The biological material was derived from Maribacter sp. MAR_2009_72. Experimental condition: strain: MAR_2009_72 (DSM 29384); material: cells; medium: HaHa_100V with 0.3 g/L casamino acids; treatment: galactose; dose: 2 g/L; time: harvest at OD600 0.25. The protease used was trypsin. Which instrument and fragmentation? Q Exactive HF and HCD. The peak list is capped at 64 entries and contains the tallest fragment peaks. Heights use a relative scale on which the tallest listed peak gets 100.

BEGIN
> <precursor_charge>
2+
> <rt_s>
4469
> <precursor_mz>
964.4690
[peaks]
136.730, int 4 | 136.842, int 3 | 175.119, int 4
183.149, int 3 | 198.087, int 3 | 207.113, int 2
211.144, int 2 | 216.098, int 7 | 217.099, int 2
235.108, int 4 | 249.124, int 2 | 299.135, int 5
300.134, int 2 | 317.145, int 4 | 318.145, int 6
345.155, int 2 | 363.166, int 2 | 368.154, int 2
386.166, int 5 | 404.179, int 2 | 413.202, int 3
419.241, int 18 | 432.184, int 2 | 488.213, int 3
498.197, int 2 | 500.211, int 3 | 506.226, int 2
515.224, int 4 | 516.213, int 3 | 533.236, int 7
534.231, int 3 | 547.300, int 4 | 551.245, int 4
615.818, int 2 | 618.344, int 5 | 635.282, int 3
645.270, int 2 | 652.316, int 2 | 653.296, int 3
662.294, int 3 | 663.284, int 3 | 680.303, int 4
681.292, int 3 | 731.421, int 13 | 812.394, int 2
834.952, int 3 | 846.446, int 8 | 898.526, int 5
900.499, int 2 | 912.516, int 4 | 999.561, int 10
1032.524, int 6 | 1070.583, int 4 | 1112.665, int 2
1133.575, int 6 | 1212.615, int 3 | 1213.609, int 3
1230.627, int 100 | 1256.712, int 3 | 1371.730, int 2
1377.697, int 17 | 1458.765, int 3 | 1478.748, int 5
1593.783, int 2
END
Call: FSTNTFPTWDLAQPFR
ID confidence: 0.99
Molecular formula: C91H126N22O25
Matched intensity: 71%
Bonds covered: 11 of 15
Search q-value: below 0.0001
Precursor neutral mass: 1926.923 Da
Order taken from the database: F1-S2, T3-N4, L11-A12, P14-F15
Assigned peaks:
mz,ion
175.119,y1
198.087,int(TN-18)
207.113,a2
216.098,int(TN)
217.099,b2-18
235.108,b2
249.124,int(TF)
299.135,int(TNT-18)
317.145,int(TNT)
318.145,b3-18
345.155,int(NTF-18)
363.166,int(NTF)
404.179,int(STNT)
419.241,y3
432.184,b4-18
500.211,int(PTWD)
533.236,b5-18
547.300,y4
551.245,b5
615.818,y10^2+
680.303,b6-18
681.292,b6-17
731.421,y6
846.446,y7
1032.524,y8
1133.575,y9
1212.615,y10-18
1213.609,y10-17
1230.627,y10
1377.697,y11
1478.748,y12
Likely also present: AGMPLSDGSITPEDILAIK/2 at m/z 964.51, with y8 898.526, y12 1256.712, y13 1371.730, y14 1458.765